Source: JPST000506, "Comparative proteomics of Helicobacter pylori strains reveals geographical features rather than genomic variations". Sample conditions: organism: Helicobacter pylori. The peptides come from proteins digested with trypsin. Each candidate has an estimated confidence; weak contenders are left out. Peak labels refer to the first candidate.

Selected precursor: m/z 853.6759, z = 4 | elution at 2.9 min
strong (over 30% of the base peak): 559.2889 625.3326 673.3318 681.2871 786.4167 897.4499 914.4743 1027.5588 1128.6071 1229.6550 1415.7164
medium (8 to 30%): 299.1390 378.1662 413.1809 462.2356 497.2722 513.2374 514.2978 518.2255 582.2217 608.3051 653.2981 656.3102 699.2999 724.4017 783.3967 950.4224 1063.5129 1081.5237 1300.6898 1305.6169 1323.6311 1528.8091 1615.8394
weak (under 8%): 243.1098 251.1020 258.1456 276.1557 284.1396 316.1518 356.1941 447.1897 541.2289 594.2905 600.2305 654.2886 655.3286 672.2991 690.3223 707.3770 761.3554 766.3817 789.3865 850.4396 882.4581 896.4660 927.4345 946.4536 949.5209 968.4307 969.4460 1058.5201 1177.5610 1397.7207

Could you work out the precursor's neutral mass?
Neutral mass: 3410.674 Da; formula: (m/z − 1.00728) × 4.

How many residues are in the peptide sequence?
Peptide length = 31 residues.

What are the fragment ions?
243.1098 [internal NQ], 258.1456 [y2-H2O], 276.1557 [y2], 284.1396 [internal PW], 316.1518 [internal SLD], 356.1941 [internal LNQ], 378.1662 [b3], 413.1809 [internal PWE], 447.1897 [internal MSLD], 462.2356 [y3], 497.2722 [internal PTALN], 513.2374 [a4], 541.2289 [b4], 559.2889 [y4], 625.3326 [internal PTALNQ], 656.3102 [y5-NH3], 673.3318 [y5], 681.2871 [b6-H2O], 699.2999 [b6], 786.4167 [y6], 896.4660 [y7-H2O], 897.4499 [y7-NH3], 914.4743 [y7], 950.4224 [b9-H2O], 968.4307 [b9], 1027.5588 [y8], 1063.5129 [b10-H2O], 1081.5237 [b10], 1128.6071 [y9], 1177.5610 [b11-H2O], 1229.6550 [y10], 1300.6898 [y11], 1305.6169 [b12-H2O], 1323.6311 [b12], 1397.7207 [y12-H2O], 1415.7164 [y12], 1528.8091 [y13], 1615.8394 [y14]

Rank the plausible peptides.
VDYYGTPTALNQVGSVMSLDATTLQINPWEK
How sure: firm

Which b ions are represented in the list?
b3, b4, b6, b9, b10 and b12.

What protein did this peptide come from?
Ribosome-recycling factor (frr, A0A1V3AZD3, Helicobacter pylori), residues 42 to 72.

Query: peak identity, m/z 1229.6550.
m/z 1229.6550 is y10: the last 10 residues (TTLQINPWEK), charge 1+.

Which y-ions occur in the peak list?
y2, y3, y4, y5, y6, y7, y8, y9, y10, y11, y12, y13 and y14.